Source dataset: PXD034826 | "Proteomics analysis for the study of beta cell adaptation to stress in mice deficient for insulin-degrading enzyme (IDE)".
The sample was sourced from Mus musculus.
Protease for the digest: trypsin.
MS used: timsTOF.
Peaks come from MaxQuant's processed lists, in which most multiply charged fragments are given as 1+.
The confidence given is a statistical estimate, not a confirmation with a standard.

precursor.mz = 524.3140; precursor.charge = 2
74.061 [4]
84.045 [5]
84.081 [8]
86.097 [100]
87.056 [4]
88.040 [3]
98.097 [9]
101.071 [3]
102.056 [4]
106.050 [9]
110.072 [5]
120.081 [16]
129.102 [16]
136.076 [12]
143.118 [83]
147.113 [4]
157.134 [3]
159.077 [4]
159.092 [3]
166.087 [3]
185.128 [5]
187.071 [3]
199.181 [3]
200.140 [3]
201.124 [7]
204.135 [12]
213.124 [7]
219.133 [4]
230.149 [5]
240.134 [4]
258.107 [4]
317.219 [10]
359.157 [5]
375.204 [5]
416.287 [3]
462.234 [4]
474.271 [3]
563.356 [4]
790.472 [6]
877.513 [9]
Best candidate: [+57.0215]-LSNIFVIGK 0.75
Neutral mass: 1046.613 Da
Assigned peaks:
ion	m/z
K-NH3 immonium	84.081
L/I immonium	86.097
N immonium	87.056
F immonium	120.081
y1-H2O	129.102
a1	143.118
y1	147.113
y2	204.135
a2	230.149
b2-H2O	240.134
y3	317.219
internal NIF	375.204
y4	416.287
internal SNIF	462.234
internal NIFV	474.271
y5	563.356
y8	877.513